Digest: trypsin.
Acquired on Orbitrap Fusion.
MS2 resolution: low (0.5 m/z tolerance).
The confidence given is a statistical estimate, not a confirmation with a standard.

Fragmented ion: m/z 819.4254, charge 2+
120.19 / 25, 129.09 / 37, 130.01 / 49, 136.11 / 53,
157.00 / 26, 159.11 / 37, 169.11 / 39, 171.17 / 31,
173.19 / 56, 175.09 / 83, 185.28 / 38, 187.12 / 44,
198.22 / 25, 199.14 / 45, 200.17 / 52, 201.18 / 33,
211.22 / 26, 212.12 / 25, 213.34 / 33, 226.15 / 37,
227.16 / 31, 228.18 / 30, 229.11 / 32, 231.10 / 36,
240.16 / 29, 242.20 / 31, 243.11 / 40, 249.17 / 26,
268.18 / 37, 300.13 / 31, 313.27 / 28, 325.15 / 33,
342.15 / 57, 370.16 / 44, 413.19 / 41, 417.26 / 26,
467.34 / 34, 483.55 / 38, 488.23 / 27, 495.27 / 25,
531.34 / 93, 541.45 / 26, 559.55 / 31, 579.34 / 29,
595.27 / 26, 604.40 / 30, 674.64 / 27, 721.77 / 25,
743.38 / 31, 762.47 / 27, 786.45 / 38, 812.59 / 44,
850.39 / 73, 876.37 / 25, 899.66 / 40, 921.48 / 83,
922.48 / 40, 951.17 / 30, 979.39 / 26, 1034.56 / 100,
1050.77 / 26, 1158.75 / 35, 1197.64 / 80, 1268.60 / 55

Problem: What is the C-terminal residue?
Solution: It is arginine (R).

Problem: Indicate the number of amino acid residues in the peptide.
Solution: It has 16 residues.

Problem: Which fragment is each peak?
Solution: y1 +R = 175.09; y4 +WGL = 531.34; y7 +GFD = 850.39; y8 +A = 921.48; y9 +L = 1034.56; y10 +Y = 1197.64; y11 +A = 1268.60; b2 +AG = 129.09; b3 +L = 242.20; b5 +GA = 370.16; b7 +AY = 604.40; F immonium = 120.19; Y immonium = 136.11; W immonium = 159.11; y8 isotope = 922.48

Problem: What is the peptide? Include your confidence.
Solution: AGLGAAYLAGFDWGLR - 0.99

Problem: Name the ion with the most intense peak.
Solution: m/z 1034.56 is labelled y9, which refers to the last 9 residues (LAGFDWGLR), charge 1+.